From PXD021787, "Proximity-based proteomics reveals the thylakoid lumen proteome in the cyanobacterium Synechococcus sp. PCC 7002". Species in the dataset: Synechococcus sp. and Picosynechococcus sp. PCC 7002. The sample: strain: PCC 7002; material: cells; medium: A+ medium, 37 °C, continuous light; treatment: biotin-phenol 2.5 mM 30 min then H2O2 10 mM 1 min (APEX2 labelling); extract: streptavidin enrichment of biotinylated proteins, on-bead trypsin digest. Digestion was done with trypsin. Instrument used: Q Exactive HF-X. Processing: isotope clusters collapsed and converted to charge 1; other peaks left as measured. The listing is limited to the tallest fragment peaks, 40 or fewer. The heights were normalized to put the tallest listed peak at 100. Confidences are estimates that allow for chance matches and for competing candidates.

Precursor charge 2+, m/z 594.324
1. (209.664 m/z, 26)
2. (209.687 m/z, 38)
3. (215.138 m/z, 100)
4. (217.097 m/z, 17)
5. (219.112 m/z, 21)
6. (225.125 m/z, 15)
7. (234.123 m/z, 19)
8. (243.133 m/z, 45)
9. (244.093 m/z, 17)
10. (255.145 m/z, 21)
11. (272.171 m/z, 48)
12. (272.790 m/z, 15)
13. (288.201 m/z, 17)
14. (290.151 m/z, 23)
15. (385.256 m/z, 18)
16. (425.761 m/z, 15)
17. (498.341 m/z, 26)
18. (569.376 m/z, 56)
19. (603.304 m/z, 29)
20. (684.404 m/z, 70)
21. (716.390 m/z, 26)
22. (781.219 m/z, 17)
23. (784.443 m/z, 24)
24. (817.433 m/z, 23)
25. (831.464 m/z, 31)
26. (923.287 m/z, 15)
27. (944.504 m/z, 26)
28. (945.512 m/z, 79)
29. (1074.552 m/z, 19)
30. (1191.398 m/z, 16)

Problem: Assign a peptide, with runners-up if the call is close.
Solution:
- LENFDAIIPR, almost certain

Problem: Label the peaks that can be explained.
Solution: 272.171 y2, 385.256 y3, 498.341 y4, 569.376 y5, 684.404 y6, 831.464 y7, 945.512 y8, 1074.552 y9, 243.133 b2, 255.145 y2-NH3, 225.125 b2-H2O, 215.138 a2, 244.093 int EN

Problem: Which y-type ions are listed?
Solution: y2, y3, y4, y5, y6, y7, y8 and y9.

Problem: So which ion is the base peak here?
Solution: For m/z 215.138, the assignment is a2: the first 2 residues (LE), charge 1+, minus CO.

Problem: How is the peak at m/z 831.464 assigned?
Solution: At m/z 831.464: y7, corresponding to the last 7 residues (FDAIIPR), charge 1+.

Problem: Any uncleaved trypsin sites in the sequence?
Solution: Missed cleavages: none.